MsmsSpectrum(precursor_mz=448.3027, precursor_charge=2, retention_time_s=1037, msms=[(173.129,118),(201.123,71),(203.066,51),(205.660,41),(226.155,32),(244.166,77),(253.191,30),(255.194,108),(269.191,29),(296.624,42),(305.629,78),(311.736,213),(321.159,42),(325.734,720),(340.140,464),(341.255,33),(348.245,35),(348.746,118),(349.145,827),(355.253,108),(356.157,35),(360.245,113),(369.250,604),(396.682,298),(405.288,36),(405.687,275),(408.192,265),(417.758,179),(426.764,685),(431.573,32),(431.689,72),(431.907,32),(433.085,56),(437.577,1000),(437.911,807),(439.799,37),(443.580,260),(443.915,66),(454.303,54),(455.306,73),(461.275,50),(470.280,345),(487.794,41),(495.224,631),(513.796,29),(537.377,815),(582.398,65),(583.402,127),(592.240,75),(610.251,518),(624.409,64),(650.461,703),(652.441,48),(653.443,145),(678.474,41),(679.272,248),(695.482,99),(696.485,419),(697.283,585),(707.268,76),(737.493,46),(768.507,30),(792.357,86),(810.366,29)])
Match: SLLKPLPK (confidence 0.90)
Mods: none
Calculated mass: 894.5902 Da
Error: +0.7 ppm
Intensity explained: 4%
Bond coverage: 4 of 7
Protein: Large ribosomal subunit protein uL2 (rplB, P60431)
Protein positions: 32-39
Species: Staphylococcus aureus
Order not fixed by the main ion series: S1-L2, P5-L6, P7-K8
Labelled peaks:
m/z 173.129: a2+
m/z 695.482: y6+
m/z 244.166: y2+
m/z 201.123: b2+
m/z 582.398: y5+
m/z 454.303: y4+
m/z 652.441: b6+
m/z 348.245: y6++
m/z 226.155: y2-H2O+

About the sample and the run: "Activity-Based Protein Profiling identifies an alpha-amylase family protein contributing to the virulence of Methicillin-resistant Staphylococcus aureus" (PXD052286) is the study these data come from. Source organism: Staphylococcus aureus. Conditions of this sample: strain: USA300 JE2; material: cells; medium: tryptic soy agar with 100 mM MgCl2; time: 24 h growth; extract: streptavidin enrichment of probe-labelled proteins. Proteins were digested with trypsin. Instrument: LTQ Orbitrap (fragmentation by CID).